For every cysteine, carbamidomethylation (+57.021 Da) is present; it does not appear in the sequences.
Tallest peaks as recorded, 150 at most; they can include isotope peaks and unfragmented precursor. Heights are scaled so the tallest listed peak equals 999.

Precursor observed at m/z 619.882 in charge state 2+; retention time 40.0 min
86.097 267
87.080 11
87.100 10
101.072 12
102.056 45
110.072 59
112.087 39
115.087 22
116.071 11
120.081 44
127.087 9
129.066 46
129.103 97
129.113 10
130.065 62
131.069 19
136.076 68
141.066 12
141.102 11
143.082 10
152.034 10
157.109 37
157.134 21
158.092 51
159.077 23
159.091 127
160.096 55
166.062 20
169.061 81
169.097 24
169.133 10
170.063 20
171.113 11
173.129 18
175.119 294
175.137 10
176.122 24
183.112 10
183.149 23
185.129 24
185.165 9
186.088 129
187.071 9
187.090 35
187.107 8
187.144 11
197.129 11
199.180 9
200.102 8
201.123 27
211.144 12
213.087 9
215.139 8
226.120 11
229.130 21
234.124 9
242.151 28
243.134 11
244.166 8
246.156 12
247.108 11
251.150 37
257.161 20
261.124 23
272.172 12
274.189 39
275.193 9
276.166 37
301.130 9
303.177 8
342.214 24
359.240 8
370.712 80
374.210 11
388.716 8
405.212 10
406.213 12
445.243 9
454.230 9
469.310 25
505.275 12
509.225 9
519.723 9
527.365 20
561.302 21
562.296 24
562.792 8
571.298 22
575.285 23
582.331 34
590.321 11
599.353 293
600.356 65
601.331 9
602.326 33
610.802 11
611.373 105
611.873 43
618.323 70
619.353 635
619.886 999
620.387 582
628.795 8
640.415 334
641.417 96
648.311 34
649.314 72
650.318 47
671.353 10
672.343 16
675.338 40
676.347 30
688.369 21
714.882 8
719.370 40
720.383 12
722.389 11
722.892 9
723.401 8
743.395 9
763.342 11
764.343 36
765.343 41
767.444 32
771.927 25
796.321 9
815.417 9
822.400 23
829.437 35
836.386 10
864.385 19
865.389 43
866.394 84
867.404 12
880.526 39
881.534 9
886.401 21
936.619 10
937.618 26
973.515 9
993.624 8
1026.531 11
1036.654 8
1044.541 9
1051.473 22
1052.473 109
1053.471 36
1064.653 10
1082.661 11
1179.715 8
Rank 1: RLLTDPALLAR 99%
Molecular formula: C55H99N17O15 | Calculated monoisotopic mass: 1237.7507 Da | Explained intensity: 49% | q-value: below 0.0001 | Residues the ladder does not order: L2-D5, P6-A7
Marked peaks: 86.097 immonium L/I; 87.100 immonium L/I iso1; 112.087 immonium R-NH3; 129.113 a1; 157.109 y1-H2O; 158.092 y1-NH3; 175.119 y1; 176.122 y1 iso1; 229.130 y2-NH3; 246.156 y2; 342.214 y3-NH3; 359.240 y3; 582.331 b5-NH3; 599.353 b5; 600.356 b5 iso1; 611.373 prec-NH3(2+); 611.873 prec-NH3(2+) iso1; 619.886 prec(2+); 620.387 prec(2+) iso1; 640.415 y6; 641.417 y6 iso1; 767.444 b7; 880.526 b8; 881.534 b8 iso1; 1036.654 a10; 1064.653 b10; 1082.661 y10

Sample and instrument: Sample: Frankia alni ACN14a. Conditions of this sample: strain: ACN14a. Protease: trypsin. Data acquired on Q Exactive.